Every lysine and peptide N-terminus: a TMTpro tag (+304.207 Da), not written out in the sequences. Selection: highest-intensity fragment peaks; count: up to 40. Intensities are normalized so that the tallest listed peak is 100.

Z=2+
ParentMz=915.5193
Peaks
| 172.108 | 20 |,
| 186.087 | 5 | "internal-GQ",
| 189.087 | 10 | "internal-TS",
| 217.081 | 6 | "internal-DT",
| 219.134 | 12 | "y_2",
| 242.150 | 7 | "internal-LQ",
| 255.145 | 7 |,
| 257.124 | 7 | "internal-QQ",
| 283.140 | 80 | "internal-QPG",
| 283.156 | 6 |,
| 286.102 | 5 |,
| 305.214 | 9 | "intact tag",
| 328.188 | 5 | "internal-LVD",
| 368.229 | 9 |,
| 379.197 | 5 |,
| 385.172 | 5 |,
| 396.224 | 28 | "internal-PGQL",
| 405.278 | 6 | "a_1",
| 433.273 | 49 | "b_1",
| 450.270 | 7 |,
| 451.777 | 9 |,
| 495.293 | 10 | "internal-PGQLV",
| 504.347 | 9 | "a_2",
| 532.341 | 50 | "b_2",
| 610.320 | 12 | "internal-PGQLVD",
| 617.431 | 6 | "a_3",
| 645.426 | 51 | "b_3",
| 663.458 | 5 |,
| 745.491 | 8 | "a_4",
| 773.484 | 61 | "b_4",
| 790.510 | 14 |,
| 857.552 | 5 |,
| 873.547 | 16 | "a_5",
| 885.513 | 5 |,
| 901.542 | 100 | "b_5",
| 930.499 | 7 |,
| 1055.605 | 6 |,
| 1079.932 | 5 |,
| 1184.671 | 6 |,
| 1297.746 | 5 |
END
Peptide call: QVLQQPGQLVDTSL (prob. 0.99)
Formula: C74[13C]7H137N19[15N]2O26
Theoretical neutral mass: 1829.0219 Da
Precursor mass error: +1.2 ppm
Explained intensity: 81%
Source protein: Ankyrin repeat and SAM domain-containing protein 4B (Anks4b, Q8K3X6)
Measured neutral mass: 1829.024 Da

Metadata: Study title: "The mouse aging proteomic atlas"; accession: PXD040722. The sample comes from Mus musculus. The sample: strain: C57BL/6J; genotype: wild type; mixed in run: ages 6, 15, 24 and 30 months. The protease here was trypsin. Instrument: Orbitrap Fusion Lumos.